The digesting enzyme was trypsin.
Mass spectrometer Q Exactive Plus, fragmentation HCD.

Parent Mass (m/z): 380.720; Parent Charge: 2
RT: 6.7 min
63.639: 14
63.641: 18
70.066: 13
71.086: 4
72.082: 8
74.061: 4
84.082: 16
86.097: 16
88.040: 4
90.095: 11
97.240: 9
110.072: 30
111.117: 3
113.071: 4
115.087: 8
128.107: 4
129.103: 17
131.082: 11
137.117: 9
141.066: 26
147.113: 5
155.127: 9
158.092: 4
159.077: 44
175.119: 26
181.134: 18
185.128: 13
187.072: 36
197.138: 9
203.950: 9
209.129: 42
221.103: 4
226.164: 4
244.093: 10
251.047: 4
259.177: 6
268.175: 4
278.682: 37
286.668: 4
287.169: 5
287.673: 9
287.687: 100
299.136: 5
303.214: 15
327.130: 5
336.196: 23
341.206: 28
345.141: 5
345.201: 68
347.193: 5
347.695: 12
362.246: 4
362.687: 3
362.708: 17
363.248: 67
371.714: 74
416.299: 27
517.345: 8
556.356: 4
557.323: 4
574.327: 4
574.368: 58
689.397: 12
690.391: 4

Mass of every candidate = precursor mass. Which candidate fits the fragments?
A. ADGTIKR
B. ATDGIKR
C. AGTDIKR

ADGTIKR, candidate A.

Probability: 99%
Identified fragments: 74.061 Imm-T; 84.082 Imm-K-NH3; 86.097 Imm-L/I; 88.040 Imm-D; 158.092 y1-NH3; 159.077 a2; 175.119 y1; 187.072 b2; 244.093 b3; 259.177 y4++; 278.682 y5-H2O++; 287.687 y5++; 303.214 y2; 327.130 b4-H2O; 336.196 y6-H2O++; 345.141 b4; 345.201 y6++; 371.714 precursor-H2O++; 416.299 y3; 517.345 y4; 556.356 y5-H2O; 574.368 y5; 689.397 y6